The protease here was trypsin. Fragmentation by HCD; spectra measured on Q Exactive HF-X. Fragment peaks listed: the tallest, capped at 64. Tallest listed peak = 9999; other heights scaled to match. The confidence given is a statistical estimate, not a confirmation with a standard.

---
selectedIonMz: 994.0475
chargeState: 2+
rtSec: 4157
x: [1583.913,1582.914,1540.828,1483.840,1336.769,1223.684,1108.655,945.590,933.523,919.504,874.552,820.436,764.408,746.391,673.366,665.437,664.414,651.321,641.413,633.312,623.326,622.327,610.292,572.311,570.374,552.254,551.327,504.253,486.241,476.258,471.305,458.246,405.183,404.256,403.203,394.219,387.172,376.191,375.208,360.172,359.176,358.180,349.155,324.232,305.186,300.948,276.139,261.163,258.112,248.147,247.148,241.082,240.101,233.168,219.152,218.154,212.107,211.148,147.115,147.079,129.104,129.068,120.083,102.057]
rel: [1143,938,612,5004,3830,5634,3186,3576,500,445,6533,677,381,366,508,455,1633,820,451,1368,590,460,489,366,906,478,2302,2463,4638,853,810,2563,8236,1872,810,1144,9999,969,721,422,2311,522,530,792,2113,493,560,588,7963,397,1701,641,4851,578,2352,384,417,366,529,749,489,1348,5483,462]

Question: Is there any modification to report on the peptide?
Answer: No, none.

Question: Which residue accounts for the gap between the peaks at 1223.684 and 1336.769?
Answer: For a gap of 113.085, the match is leucine or isoleucine (L/I), with residue mass 113.084.

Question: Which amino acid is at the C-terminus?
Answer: K = lysine.

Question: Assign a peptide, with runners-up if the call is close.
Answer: EQFVFLDYAPILFVSAK (0.99)

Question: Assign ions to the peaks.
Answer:
- y1, 147.115
- y2, 218.154
- y3, 305.186
- y4, 404.256
- y5, 551.327
- y6, 664.414
- y8, 874.552
- y9, 945.590
- y10, 1108.655
- y11, 1223.684
- y12, 1336.769
- y13, 1483.840
- y14, 1582.914
- b2, 258.112
- b3, 405.183
- b4, 504.253
- b5, 651.321
- b6, 764.408
- y1-H2O, 129.104
- b2-H2O, 240.101
- b2-NH3, 241.082
- b3-H2O, 387.172
- b4-H2O, 486.241
- b5-H2O, 633.312
- b6-H2O, 746.391
- a1, 102.057
- a4, 476.258
- a5, 623.326
- int(PI), 211.148
- int(FV-CO), 219.152
- int(FL-CO), 233.168
- int(FV), 247.148
- int(FL), 261.163
- int(QF), 276.139
- int(PIL), 324.232
- int(QFV), 375.208
- int(FLD), 376.191
- int(FVF), 394.219
- int(PILF), 471.305
- int(PILFV), 570.374
- Imm-F, 120.083
- y14+i, 1583.913

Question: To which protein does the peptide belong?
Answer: GTPase Der (der, A0A1D2JX04, Brochothrix thermosphacta), residues 315 to 331.